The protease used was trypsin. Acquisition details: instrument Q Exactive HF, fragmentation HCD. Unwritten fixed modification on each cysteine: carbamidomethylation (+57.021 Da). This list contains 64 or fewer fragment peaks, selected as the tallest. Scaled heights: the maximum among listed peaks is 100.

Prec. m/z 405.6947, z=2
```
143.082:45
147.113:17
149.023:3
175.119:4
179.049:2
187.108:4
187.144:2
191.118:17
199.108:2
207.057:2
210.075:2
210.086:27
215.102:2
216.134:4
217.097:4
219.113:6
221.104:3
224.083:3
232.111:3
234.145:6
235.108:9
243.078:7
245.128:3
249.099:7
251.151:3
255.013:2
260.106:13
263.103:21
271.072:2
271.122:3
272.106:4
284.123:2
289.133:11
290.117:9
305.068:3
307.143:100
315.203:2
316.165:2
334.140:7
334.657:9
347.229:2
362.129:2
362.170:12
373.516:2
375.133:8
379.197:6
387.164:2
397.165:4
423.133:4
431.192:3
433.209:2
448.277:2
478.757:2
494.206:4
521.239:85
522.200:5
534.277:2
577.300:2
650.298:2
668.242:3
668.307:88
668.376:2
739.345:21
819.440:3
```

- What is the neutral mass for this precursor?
  809.375 Da, obtained as 2 × (m/z − 1.00728).

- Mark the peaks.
  147.113 (y1 +K); 307.143 (y2 +C); 521.239 (y4 +DV); 668.307 (y5 +F); 334.657 (y5++); 739.345 (y6 +A); 143.082 (b2 +AA); 289.133 (y2-H2O); 290.117 (y2-NH3); 650.298 (y5-H2O); 387.164 (b4-H2O); 187.108 (int. DV-CO); 191.118 (int. AF-CO); 215.102 (int. DV); 219.113 (int. AF); 232.111 (int. VC-CO); 235.108 (int. FD-CO); 260.106 (int. VC); 263.103 (int. FD); 334.140 (int. AFD); 362.170 (int. FDV); 375.133 (int. DVC); 433.209 (int. AFDV); 522.200 (int. FDVC)

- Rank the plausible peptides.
  AAFDVCK (almost certain, 98%)